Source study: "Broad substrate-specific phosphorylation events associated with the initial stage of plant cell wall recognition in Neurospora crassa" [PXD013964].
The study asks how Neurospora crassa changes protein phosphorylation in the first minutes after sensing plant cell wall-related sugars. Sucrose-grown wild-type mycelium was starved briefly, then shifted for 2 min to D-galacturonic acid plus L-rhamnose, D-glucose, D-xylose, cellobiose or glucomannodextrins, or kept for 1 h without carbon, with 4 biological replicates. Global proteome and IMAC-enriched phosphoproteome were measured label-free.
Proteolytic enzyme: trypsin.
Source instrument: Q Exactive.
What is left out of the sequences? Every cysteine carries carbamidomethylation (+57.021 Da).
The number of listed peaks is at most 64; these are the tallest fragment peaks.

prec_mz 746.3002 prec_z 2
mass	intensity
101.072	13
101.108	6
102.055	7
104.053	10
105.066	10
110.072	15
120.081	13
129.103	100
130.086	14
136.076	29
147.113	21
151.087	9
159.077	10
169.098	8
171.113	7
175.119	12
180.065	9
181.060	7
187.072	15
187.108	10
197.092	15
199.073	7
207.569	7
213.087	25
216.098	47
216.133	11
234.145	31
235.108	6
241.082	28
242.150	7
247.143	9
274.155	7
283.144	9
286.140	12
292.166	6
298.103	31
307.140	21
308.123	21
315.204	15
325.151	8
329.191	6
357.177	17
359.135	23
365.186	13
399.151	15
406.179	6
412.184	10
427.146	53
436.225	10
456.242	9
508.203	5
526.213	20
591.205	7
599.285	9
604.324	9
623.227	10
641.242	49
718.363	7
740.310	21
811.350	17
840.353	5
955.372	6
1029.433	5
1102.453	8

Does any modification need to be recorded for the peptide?
Yes. Modification entry: phosphorylation on S5.

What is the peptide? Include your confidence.
KYFDS[Phospho]GDYAMSK (confidence 0.99)

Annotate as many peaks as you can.
101.108 = a_1, 104.053 = Imm-M, 120.081 = Imm-F, 129.103 = y_1-H2O, 130.086 = y_1-NH3, 136.076 = Imm-Y, 147.113 = y_1, 216.133 = y_2-H2O, 234.145 = y_2, 274.155 = b_2-H2O, 292.166 = b_2, 365.186 = y_3, 436.225 = y_4, 599.285 = y_5, 840.353 = y_8-H3PO4, 1029.433 = b_9-H3PO4, 1102.453 = y_10-H3PO4